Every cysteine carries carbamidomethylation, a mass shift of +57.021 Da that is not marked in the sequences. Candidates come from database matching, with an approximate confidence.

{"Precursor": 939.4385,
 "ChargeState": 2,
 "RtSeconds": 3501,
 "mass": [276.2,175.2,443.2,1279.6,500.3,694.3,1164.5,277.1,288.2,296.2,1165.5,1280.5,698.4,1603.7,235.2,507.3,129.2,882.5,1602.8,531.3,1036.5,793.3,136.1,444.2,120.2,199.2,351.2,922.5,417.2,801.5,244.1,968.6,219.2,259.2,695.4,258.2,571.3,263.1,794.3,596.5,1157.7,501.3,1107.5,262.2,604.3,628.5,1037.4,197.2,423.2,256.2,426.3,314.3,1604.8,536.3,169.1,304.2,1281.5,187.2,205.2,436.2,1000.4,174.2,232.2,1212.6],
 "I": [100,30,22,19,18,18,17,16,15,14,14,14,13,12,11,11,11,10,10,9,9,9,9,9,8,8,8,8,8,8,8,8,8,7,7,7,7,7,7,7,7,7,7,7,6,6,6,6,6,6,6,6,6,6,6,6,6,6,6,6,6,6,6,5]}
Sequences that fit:
1) (pyro)-QIAM(ox)GVDGANEVYNEIR: 0.99
Chemical formula: C79H124N22O29S
Monoisotopic mass: 1876.8625 Da
Precursor mass error: -0.0 ppm
Intensity explained: 41%
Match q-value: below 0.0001
From protein: Outer membrane lipoprotein DolP (dolP, P64598)
Protein positions: 96-112
Protein's organism: Escherichia coli
Measured neutral mass: 1876.862 Da
Order not fixed by the main ion series: Q1-A3
Annotated peaks:
136.1: Imm-Y
175.2: y1+
197.2: a2+
288.2: y2+
296.2: b3+
417.2: y3+
443.2: b4+
444.2: b4+ iso1
500.3: b5+
501.3: b5+ iso1
531.3: y4+
571.3: a6+
694.3: y5+
695.4: y5+ iso1
793.3: y6+
922.5: y7+
1036.5: y8+
1037.4: y8+ iso1
1107.5: y9+
1164.5: y10+
1165.5: y10+ iso1
1279.6: y11+
1280.5: y11+ iso1

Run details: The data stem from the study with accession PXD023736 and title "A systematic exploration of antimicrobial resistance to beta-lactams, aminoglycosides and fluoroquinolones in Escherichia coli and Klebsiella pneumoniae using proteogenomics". Source species: Escherichia coli. Sample conditions: material: cell pellet; medium: Mueller-Hinton II broth; time: overnight culture. The protein sample was treated with trypsin for digestion. The measurements used Orbitrap Fusion Lumos as the mass spectrometer and HCD for fragmentation. MS2 resolution: low (0.5 m/z tolerance).